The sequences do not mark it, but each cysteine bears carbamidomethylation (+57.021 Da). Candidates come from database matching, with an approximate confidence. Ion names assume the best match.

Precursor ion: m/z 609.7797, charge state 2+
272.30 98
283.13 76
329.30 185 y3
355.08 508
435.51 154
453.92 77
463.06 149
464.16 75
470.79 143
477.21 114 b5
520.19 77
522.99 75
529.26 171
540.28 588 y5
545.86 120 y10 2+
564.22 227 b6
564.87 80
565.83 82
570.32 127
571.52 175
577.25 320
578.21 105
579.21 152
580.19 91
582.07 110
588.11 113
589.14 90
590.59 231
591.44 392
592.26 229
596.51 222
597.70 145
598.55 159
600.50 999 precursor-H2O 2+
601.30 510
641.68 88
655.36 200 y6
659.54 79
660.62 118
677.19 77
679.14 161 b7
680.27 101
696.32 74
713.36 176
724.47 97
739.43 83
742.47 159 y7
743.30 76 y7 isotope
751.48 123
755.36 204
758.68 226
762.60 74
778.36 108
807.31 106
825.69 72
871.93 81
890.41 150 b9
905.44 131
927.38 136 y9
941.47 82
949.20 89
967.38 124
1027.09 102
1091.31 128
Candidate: AGYGQSDPNPGR
Probability: 0.99
PTMs: none
Explained intensity: 29%
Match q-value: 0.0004
From protein: AB hydrolase-1 domain-containing protein (KP509_23G044100, A0A8T2S1L4)
Residues: 130-141
Neutral mass: 1217.545 Da

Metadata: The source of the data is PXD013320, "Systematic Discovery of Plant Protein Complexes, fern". The sample was sourced from Ceratopteris richardii. The sample: run type: fraction series; material: frond extract; extract: native extract, size exclusion chromatography. The protease used was trypsin. Spectrometer: Orbitrap Fusion. Fragment m/z values are accurate only to about 0.5.